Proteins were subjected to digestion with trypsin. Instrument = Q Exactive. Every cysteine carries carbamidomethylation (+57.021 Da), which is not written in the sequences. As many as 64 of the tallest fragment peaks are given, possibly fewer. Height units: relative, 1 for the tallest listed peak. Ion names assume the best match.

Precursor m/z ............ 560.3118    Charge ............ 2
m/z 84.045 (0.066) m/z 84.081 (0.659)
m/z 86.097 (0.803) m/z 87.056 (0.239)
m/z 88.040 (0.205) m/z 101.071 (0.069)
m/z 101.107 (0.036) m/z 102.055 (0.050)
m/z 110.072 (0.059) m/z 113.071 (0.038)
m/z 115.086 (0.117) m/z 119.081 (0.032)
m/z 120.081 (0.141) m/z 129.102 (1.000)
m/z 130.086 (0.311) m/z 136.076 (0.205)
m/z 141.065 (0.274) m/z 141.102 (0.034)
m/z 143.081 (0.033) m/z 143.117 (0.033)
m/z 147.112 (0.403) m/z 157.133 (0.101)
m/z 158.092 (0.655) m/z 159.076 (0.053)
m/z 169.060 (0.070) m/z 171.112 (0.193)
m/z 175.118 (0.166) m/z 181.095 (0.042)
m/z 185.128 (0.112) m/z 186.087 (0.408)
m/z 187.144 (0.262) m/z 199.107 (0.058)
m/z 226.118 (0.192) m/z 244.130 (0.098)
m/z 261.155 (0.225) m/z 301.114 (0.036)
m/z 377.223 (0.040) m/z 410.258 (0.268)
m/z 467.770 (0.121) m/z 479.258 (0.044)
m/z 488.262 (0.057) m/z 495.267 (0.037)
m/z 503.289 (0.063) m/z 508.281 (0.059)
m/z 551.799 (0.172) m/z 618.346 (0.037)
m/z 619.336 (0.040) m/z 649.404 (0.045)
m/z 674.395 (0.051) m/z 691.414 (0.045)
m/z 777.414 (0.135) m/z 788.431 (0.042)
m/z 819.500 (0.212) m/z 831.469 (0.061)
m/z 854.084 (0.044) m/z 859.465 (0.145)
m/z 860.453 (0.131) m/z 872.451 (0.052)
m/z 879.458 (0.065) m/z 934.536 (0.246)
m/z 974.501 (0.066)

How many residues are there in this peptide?
10 residues in total.

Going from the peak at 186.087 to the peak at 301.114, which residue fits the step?
Observed difference: 115.027. Matching residue: aspartate (D). Residue mass: 115.027.

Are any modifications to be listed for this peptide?
Yes, it bears trimethylation on K6.

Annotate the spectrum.
84.081 → K-NH3 immonium
86.097 → L/I immonium
87.056 → a1
88.040 → D immonium
101.107 → K immonium
120.081 → F immonium
129.102 → y1-H2O
130.086 → y1-NH3
143.117 → int GL-CO
147.112 → y1
158.092 → a2
169.060 → b2-NH3
171.112 → int GL
186.087 → b2
244.130 → y2-NH3
261.155 → y2
301.114 → b3
410.258 → y7²⁺
467.770 → y8²⁺
479.258 → y4
503.289 → y9²⁺
551.799 → prec-NH3²⁺
649.404 → y5
819.500 → y7
831.469 → a8
859.465 → b8
934.536 → y8

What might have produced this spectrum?
NADGLK[Trimethyl]AFNK (90%)

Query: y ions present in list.
y1, y2, y4, y5, y7, y8 and y9.

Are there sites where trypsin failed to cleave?
The peptide contains none.

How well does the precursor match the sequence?
Calculated m/z 560.3115 implies an error of +0.6 ppm.